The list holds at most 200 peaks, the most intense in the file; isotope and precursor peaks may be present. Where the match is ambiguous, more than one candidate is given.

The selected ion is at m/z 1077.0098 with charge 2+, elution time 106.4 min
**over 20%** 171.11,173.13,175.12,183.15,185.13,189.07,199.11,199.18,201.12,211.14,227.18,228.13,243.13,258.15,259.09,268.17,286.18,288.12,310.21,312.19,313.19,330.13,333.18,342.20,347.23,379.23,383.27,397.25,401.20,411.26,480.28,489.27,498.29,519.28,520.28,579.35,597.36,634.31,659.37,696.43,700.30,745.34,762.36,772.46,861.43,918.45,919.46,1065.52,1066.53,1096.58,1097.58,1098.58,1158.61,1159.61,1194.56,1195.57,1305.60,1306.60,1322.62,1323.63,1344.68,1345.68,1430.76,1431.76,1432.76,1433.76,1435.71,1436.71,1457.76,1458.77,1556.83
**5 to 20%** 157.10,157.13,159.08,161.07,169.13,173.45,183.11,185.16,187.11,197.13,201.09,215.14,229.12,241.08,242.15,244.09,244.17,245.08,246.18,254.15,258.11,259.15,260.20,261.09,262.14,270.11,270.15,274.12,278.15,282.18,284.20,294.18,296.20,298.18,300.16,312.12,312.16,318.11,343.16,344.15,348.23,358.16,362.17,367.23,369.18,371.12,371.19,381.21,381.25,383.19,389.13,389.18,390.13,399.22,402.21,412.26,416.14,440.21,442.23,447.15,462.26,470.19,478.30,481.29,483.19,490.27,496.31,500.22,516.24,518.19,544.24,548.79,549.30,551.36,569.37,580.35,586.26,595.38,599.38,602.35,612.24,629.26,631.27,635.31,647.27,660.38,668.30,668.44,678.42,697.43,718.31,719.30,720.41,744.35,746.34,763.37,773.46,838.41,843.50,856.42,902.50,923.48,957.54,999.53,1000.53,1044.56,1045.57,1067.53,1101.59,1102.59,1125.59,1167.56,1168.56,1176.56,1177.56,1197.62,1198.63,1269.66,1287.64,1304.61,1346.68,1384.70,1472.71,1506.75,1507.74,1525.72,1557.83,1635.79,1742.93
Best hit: SLGMEEALQEFGVQDGDTVK
Match confidence: secure
Matched intensity: 33%
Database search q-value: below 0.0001
Measured neutral mass: 2152.005 Da
Fragment assignments: {"246.18": "y2", "347.23": "y3", "462.26": "y4", "519.28": "y5", "634.31": "y6", "762.36": "y7", "861.43": "y8", "918.45": "y9", "1065.52": "y10", "1194.56": "y11", "1322.62": "y12", "1435.71": "y13", "1506.75": "y14", "1635.79": "y15", "201.12": "b2", "258.15": "b3", "389.18": "b4", "647.27": "b6", "718.31": "b7", "744.35": "y7-H2O", "745.34": "y7-NH3", "1176.56": "y11-H2O", "1304.61": "y12-H2O", "1305.60": "y12-NH3", "183.11": "b2-H2O", "500.22": "b5-H2O", "629.26": "b6-H2O", "700.30": "b7-H2O", "173.13": "a2", "312.12": "EEA-H2O internal", "313.19": "ALQ internal", "318.11": "GME internal", "330.13": "EEA internal", "343.16": "VQD internal", "371.19": "LQE internal", "389.13": "DGDT internal", "390.13": "MEE internal", "416.14": "QDGD internal", "442.23": "EALQ internal", "447.15": "GMEE internal", "259.15": "b3 13C", "348.23": "y3 13C", "520.28": "y5 13C", "635.31": "y6 13C", "746.34": "y7-NH3 13C", "763.37": "y7 13C", "919.46": "y9 13C", "1066.53": "y10 13C", "1067.53": "y10 13C2", "1177.56": "y11-H2O 13C", "1195.57": "y11 13C", "1306.60": "y12-NH3 13C", "1323.63": "y12 13C", "1436.71": "y13 13C", "1507.74": "y14 13C"}

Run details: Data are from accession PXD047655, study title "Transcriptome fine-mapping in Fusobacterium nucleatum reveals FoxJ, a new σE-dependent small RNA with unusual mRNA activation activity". The sample was sourced from Fusobacterium nucleatum subsp. nucleatum ATCC 23726. The sample: strain: ATCC 23726; material: cells; genome: NZ_CP028109.1. Proteolysis: trypsin. Tandem mass spectra were obtained on Orbitrap Fusion by means of HCD fragmentation.